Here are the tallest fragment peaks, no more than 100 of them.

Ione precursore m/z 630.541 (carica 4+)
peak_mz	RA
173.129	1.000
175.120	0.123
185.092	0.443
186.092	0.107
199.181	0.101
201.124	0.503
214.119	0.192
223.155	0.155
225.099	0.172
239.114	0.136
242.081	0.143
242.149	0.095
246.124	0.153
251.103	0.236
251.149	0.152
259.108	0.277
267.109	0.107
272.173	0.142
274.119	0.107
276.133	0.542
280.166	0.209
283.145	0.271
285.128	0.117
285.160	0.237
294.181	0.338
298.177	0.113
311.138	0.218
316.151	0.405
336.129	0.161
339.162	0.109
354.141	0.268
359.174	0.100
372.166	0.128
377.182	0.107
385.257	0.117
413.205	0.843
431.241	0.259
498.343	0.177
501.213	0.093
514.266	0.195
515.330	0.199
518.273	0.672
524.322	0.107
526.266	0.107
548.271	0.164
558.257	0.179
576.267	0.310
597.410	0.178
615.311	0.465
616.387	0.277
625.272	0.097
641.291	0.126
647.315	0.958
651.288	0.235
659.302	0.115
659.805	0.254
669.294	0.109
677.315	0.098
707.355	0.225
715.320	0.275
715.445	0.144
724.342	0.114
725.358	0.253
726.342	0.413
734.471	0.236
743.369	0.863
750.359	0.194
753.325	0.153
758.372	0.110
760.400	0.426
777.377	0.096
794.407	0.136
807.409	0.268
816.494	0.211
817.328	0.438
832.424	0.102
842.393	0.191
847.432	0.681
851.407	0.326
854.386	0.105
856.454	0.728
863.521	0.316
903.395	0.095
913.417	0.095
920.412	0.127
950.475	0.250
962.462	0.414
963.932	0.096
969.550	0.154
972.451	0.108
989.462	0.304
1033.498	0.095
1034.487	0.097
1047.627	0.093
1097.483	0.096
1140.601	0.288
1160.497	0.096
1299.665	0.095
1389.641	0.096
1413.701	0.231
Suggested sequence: PSLDYTSQTHGNQQDSLESHFK - near certain, 99%
PTMs: none
Theoretical neutral mass: 2518.1361 Da
Intensity explained: 38%
Backbone bonds with an ion: 15 of 21
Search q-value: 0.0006
Precursor neutral mass: 2518.135 Da
Order not shown by the fragments: P1-S2, S7-H10, G11-N12, F21-K22
Assignments: b2 185.092, b3-18 280.166, y2 294.181, b3 298.177, internal-SLD 316.151, internal-ESH-18 336.129, internal-ESH 354.141, internal-SHF 372.166, b4 413.205, y3 431.241, internal-ESHF 501.213, y4 518.273, a5 548.271, b5-18 558.257, b5 576.267, y5 647.315, b12^2+ 651.288, b6-18 659.302, b6 677.315, b13^2+ 715.320, y6-17 743.369, y6 760.400, y7 847.432, y16-17^2+ 913.417, y8 962.462, y17-17^2+ 963.932, y17^2+ 972.451, y12 1389.641

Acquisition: Enzymatic digestion was performed using trypsin. The technique used to fragment the peptides was HCD.